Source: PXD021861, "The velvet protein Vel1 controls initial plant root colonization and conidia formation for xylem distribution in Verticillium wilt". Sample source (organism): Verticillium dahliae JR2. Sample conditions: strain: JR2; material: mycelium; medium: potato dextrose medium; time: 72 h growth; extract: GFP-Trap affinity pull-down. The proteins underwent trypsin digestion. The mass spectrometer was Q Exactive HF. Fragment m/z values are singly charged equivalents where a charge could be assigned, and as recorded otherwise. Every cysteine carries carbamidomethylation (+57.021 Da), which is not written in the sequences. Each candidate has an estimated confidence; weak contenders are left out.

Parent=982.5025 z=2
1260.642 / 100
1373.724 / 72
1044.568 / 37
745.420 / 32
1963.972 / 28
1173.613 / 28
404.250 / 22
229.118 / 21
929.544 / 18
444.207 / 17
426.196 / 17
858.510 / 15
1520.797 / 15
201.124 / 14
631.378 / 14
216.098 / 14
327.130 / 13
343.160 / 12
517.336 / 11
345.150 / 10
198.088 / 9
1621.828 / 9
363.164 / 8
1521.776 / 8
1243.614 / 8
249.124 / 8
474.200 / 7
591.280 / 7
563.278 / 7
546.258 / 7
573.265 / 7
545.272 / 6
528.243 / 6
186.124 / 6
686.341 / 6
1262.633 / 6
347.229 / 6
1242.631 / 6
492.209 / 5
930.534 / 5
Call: VENTFLSEDAINNLGSLK (confidence 99%)
Theoretical neutral mass: 1962.9898 Da
Intensity explained: 83%
Protein: G protein signaling regulator (RGS1, V5NCP4)
Protein positions: 248-265
Organism: Verticillium dahliae
Order not shown by the fragments: V1-E2, S16-K18
What each peak is: 347.229 y3, 404.250 y4, 517.336 y5, 631.378 y6, 745.420 y7, 858.510 y8, 929.544 y9, 1044.568 y10, 1173.613 y11, 1260.642 y12, 1373.724 y13, 1520.797 y14, 1621.828 y15, 229.118 b2, 343.160 b3, 444.207 b4, 591.280 b5, 1242.631 y12-H2O, 1243.614 y12-NH3, 426.196 b4-H2O, 573.265 b5-H2O, 686.341 b6-H2O, 201.124 a2, 198.088 int NT-H2O, 216.098 int NT, 249.124 int TF, 363.164 int NTF, 492.209 int ENTF